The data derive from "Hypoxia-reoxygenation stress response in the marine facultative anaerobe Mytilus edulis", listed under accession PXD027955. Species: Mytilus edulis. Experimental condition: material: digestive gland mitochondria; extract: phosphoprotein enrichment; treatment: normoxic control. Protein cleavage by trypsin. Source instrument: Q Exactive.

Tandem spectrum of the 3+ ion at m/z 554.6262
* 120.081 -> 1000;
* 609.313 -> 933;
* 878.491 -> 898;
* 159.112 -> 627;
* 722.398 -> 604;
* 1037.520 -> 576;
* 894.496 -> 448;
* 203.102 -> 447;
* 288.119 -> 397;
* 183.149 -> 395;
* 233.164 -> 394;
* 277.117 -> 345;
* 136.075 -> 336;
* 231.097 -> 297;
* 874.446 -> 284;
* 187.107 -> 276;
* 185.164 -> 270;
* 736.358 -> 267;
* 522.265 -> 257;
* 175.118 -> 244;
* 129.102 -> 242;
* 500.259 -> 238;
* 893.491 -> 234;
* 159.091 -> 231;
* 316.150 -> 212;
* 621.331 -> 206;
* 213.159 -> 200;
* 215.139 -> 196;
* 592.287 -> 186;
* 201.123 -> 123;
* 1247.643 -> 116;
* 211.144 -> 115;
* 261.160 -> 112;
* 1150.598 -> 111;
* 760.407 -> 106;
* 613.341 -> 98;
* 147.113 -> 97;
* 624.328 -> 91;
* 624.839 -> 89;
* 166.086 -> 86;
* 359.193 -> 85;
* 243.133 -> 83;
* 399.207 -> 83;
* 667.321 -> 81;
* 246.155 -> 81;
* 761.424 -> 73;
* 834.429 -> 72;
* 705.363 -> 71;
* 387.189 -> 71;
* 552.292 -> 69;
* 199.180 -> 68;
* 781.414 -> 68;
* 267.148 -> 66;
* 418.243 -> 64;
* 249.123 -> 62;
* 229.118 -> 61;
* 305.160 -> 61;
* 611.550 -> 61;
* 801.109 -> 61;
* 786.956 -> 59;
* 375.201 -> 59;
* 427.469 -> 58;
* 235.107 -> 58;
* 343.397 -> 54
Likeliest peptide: SVEVPIYNFITHSR
Match confidence: secure, 99%
PTMs: none
Molecular formula: C76H116N20O22
Theoretical neutral mass: 1660.8573 Da
Error: -0.3 ppm
Bond coverage: 11 of 13
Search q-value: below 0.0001
Observed mass: 1660.857 Da
Residues whose order the peaks leave open: S1-V2, H12-S13
Annotation:
mz,ion
175.118,y1 +R
399.207,y3 +HS
500.259,y4 +T
613.341,y5 +I
760.407,y6 +F
874.446,y7 +N
1037.520,y8 +Y
1150.598,y9 +I
1247.643,y10 +P
624.328,y10^2
187.107,b2 +SV
316.150,b3 +E
159.112,a2
375.201,int NFI
120.081,imm F
136.075,imm Y